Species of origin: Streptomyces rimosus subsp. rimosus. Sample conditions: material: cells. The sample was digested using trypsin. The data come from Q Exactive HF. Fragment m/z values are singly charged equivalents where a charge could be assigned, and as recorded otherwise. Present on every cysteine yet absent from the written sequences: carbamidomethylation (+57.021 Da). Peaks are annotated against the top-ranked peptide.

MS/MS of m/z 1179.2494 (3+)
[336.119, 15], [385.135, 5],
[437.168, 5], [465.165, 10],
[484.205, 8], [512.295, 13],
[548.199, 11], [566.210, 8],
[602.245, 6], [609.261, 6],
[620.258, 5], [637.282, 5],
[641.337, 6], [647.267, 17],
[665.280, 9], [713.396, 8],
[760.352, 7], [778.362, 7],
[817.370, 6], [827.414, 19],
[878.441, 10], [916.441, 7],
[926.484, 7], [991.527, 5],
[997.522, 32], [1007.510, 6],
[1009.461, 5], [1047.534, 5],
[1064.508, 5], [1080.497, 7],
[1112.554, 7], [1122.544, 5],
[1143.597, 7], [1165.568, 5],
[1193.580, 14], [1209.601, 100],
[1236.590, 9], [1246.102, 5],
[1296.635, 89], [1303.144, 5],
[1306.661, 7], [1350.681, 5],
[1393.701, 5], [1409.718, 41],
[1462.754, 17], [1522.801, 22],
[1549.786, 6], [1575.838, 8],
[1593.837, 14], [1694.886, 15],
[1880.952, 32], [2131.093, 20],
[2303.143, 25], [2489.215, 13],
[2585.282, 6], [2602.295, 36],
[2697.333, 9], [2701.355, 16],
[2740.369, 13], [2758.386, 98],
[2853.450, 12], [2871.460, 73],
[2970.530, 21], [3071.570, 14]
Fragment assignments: y4 = 512.295, y5 = 641.337, y6 = 827.414, y7 = 926.484, y8 = 997.522, y9 = 1112.554, y10 = 1209.601, y11 = 1296.635, y12 = 1409.718, y13 = 1522.801, y14 = 1593.837, y15 = 1694.886, y17 = 1880.952, y19 = 2131.093, y21 = 2303.143, y23 = 2489.215, y24 = 2602.295, y25 = 2701.355, y26 = 2758.386, y27 = 2871.460, y28 = 2970.530, y29 = 3071.570, b3 = 336.119, b4 = 465.165, b5 = 566.210, b6 = 665.280, b7 = 778.362, b10 = 1047.534, y14-18 = 1575.838, y23-17^2 = 1236.590, y24-17 = 2585.282, y26-18 = 2740.369, y27-18 = 2853.450, b5-18 = 548.199, b6-18 = 647.267, b7-18 = 760.352, b8-18 = 817.370, b9-18 = 916.441, a4 = 437.168, a6 = 637.282
Top candidate: YGDETVLGVLADGDHLGETALLSPDAVWEHTVR 0.99
Mods: none
Molecular formula: C156H239N41O53
Theoretical neutral mass: 3534.7267 Da
Explained intensity: 84%
From protein: Major membrane protein I (mmpI3, A0ABY3YTV6)
Position in protein: 154-186
Organism: Streptomyces rimosus
Measured neutral mass: 3534.726 Da